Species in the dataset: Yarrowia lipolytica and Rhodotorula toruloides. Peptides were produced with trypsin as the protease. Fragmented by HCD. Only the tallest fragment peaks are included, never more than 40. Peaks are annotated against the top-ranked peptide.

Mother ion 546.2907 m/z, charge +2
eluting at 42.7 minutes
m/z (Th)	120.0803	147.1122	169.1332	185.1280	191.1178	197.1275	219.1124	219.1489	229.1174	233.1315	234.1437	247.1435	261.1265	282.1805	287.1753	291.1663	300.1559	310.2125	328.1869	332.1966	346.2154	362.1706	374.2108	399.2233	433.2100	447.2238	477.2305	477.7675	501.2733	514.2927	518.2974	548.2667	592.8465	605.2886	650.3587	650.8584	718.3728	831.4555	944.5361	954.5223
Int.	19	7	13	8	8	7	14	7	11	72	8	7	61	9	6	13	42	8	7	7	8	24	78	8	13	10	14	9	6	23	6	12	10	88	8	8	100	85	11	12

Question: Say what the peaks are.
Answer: y1 +K (147.1122) | y3 +SG (291.1663) | y5 +GE (477.2305) | y6 +A (548.2667) | y7 +G (605.2886) | y8 +L (718.3728) | y9 +L (831.4555) | y10 +L (944.5361) | b2 +M(ox)L (261.1265) | b3 +L (374.2108) | b2-CH4SO (197.1275) | b3-CH4SO (310.2125) | a2 (233.1315) | a3 (346.2154) | parent-CH4SO²⁺ (514.2927)

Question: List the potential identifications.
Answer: M(ox)LLLGAGESGK - near certain

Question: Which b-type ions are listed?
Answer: b2 and b3.